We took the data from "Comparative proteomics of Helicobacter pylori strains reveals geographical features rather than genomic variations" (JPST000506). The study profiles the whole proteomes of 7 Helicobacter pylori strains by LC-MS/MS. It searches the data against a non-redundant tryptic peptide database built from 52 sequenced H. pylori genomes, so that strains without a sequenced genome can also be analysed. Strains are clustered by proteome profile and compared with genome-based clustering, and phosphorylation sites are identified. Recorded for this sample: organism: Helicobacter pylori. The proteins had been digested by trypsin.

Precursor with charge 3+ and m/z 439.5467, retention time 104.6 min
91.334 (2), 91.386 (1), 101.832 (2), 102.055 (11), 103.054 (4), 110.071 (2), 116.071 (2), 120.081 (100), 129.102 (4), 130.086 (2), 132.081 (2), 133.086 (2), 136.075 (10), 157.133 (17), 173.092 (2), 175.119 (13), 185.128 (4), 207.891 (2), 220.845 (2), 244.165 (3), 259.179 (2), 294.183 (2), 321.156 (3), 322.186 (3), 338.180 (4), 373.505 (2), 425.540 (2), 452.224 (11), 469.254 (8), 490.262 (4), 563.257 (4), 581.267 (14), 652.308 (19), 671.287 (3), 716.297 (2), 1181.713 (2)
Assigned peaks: 120.081 [immonium F]; 652.308 [y5]; 157.133 [a2]; 581.267 [y4]; 175.119 [y1]; 102.055 [immonium E]; 452.224 [y3]; 136.075 [immonium Y]; 185.128 [b2]; 338.180 [y2]; 563.257 [y4-H2O]; 321.156 [y2-NH3]
Match: ALEGFFAENYR
Reliability: confident
Modified residues: none
Precursor mass error: -1.1 ppm
From protein: Fructose-1,6-bisphosphatase class 1 (fbp, O25936)
Protein positions: 188-198
Organism: Helicobacter pylori